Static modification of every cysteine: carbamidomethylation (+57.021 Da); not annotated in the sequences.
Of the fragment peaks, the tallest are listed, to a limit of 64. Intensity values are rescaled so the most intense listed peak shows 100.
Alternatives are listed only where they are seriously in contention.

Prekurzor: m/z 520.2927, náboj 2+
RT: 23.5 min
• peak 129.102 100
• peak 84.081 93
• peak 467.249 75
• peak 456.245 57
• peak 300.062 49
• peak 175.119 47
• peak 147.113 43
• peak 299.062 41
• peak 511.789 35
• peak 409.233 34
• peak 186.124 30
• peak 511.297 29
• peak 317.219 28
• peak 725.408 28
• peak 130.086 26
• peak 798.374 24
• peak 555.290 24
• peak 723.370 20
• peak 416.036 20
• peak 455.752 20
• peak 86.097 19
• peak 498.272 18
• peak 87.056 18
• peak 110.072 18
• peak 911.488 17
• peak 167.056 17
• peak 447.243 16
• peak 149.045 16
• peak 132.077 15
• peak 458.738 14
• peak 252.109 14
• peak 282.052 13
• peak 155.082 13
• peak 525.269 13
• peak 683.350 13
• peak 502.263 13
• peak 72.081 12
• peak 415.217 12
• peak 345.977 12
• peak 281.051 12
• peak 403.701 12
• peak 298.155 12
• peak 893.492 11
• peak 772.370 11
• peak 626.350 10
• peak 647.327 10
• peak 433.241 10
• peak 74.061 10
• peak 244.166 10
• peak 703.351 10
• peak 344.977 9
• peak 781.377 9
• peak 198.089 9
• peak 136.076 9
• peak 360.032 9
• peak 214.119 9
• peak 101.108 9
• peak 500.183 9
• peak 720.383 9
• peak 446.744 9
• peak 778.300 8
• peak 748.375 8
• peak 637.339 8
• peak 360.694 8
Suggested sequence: KWHRN(deam)GIK (confidence 0.95)
Mods: deamidation on N5
Elemental formula: C47H74N16O11
Precursor mass error: -1.4 ppm
Share of listed intensity explained: 37%
Bonds covered: 4 of 7
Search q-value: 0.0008
Precursor neutral mass: 1038.571 Da
Explained peaks:
• peak 129.102 100 "y1-18"
• peak 84.081 93 "imm K-17"
• peak 467.249 75 "?"
• peak 456.245 57 "y7^2+"
• peak 300.062 49 "?"
• peak 175.119 47 "?"
• peak 147.113 43 "y1"
• peak 299.062 41 "?"
• peak 511.789 35 "?"
• peak 409.233 34 "?"
• peak 186.124 30 "?"
• peak 511.297 29 "?"
• peak 317.219 28 "y3"
• peak 725.408 28 "y6"
• peak 130.086 26 "y1-17"
• peak 798.374 24 "?"
• peak 555.290 24 "?"
• peak 723.370 20 "b5"
• peak 416.036 20 "?"
• peak 455.752 20 "?"
• peak 86.097 19 "imm L/I"
• peak 498.272 18 "?"
• peak 87.056 18 "?"
• peak 110.072 18 "imm H"
• peak 911.488 17 "y7"
• peak 167.056 17 "?"
• peak 447.243 16 "b7^2+"
• peak 149.045 16 "?"
• peak 132.077 15 "?"
• peak 458.738 14 "?"
• peak 252.109 14 "?"
• peak 282.052 13 "?"
• peak 155.082 13 "?"
• peak 525.269 13 "?"
• peak 683.350 13 "?"
• peak 502.263 13 "?"
• peak 72.081 12 "?"
• peak 415.217 12 "y4-17"
• peak 345.977 12 "?"
• peak 281.051 12 "?"
• peak 403.701 12 "?"
• peak 298.155 12 "b2-17"
• peak 893.492 11 "?"
• peak 772.370 11 "?"
• peak 626.350 10 "?"
• peak 647.327 10 "?"
• peak 433.241 10 "?"
• peak 74.061 10 "?"
• peak 244.166 10 "?"
• peak 703.351 10 "?"
• peak 344.977 9 "?"
• peak 781.377 9 "?"
• peak 198.089 9 "?"
• peak 136.076 9 "?"
• peak 360.032 9 "?"
• peak 214.119 9 "?"
• peak 101.108 9 "a1"
• peak 500.183 9 "?"
• peak 720.383 9 "?"
• peak 446.744 9 "?"
• peak 778.300 8 "?"
• peak 748.375 8 "?"
• peak 637.339 8 "?"
• peak 360.694 8 "?"

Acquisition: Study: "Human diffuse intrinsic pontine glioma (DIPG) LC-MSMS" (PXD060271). Sample from Homo sapiens. Recorded for this sample: material: cells; extract: anti-Flag immunoprecipitation. The proteins underwent trypsin digestion. Run on Q Exactive HF, fragmented with HCD.